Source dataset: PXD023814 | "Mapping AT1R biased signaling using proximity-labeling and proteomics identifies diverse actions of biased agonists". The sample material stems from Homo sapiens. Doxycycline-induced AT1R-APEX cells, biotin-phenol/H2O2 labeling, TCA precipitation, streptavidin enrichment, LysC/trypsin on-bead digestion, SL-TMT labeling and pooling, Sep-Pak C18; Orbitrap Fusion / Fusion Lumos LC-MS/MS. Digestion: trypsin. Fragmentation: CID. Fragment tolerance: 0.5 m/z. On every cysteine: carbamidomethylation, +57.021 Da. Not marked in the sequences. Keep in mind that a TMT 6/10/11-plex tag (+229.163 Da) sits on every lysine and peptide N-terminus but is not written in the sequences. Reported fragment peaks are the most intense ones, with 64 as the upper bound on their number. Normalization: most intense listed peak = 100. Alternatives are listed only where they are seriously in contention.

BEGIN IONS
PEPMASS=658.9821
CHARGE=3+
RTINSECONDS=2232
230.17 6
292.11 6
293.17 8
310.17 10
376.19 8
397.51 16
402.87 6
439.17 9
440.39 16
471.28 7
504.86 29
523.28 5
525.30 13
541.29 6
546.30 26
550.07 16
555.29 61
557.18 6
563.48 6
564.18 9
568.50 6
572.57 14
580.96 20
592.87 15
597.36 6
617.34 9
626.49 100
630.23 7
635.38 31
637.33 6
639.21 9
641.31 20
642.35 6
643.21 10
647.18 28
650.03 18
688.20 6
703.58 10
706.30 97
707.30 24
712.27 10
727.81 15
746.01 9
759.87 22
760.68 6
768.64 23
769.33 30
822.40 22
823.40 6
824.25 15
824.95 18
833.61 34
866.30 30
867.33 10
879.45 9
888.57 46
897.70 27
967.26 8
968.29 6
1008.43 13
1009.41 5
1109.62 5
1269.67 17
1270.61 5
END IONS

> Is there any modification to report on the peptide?
The answer is no.

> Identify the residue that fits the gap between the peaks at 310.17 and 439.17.
Between the peaks lies a gap of 129.00, matching glutamate (E), for which the residue mass is 129.04.

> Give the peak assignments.
y2-H2O (292.11) | y2-NH3 (293.17) | y2 (310.17) | y3 (439.17) | b6 2+ (440.39) | b2 (471.28) | b7 2+ (504.86) | b8-H2O 2+ (546.30) | b8 2+ (555.29) | b9-H2O 2+ (626.49) | b9 2+ (635.38) | b4-H2O (641.31) | y6-H2O (688.20) | b11-H2O 2+ (703.58) | y6 (706.30) | y6 iso1 (707.30) | b11 2+ (712.27) | b12-H2O 2+ (759.87) | b12 2+ (769.33) | b5 (822.40) | b5 iso1 (823.40) | b13 2+ (833.61) | y7 (866.30) | y7 iso1 (867.33) | b6 (879.45) | b14-H2O 2+ (888.57) | b14 2+ (897.70) | y8 (967.26) | y8 iso1 (968.29) | b7 (1008.43) | b7 iso1 (1009.41) | b8 (1109.62) | b9 (1269.67) | b9 iso1 (1270.61)

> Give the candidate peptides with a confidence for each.
QITSYGETCPGLEQY (confident, 99%)